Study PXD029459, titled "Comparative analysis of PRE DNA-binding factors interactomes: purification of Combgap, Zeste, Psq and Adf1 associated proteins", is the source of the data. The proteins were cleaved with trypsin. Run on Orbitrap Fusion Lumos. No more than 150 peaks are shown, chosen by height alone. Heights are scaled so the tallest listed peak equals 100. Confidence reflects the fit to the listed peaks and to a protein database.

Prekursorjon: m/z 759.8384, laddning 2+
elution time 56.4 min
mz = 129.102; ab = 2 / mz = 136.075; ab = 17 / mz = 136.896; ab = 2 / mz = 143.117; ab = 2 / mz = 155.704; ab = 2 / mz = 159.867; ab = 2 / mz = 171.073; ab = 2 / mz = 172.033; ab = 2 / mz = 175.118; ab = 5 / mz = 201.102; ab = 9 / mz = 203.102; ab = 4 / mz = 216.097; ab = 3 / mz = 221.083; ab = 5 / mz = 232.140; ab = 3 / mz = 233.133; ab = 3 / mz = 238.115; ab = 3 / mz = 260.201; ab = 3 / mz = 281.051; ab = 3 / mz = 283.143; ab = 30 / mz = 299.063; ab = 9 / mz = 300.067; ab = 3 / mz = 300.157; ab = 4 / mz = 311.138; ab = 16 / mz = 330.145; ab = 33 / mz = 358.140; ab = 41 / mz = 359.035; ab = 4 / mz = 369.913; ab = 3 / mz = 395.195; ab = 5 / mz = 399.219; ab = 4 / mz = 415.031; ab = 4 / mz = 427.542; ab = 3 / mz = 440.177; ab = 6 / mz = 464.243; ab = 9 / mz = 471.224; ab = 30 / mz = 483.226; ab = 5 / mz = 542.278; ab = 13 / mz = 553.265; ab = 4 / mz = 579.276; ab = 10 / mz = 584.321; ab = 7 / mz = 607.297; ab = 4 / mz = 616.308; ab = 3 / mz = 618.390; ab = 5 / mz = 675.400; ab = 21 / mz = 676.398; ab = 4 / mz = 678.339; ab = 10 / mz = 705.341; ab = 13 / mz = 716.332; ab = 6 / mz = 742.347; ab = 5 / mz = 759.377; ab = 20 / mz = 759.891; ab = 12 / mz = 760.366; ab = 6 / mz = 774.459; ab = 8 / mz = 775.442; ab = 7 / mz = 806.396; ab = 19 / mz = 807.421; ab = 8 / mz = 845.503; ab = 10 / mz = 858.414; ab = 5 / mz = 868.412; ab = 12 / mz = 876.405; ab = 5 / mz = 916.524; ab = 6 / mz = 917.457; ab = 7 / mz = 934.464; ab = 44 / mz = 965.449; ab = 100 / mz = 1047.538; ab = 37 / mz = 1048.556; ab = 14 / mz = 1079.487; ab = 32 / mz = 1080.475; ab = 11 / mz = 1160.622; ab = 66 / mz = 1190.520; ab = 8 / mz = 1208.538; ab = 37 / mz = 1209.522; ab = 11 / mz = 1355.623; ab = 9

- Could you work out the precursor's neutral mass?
  M = (m/z − 1.00728) × 2 = 1517.662 Da.

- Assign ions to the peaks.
  y7 at 965.449; y9 at 1208.538; y8 at 1079.487; a2 at 283.143; immonium Y at 136.075; b2 at 311.138; y5 at 705.341; y4 at 542.278; y6 at 868.412; y10 at 1355.623; y9-H2O at 1190.520; b3 at 440.177; y3 at 395.195; y7++ at 483.226; y1 at 175.118; y2 at 232.140

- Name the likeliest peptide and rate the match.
  1. YFENPYYFYGR: very strong

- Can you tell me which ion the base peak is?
  m/z 965.449 is identified as y7, representing the last 7 residues (PYYFYGR), charge 1+.

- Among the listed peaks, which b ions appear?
  b2 and b3.

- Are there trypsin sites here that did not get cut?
  Count: 0.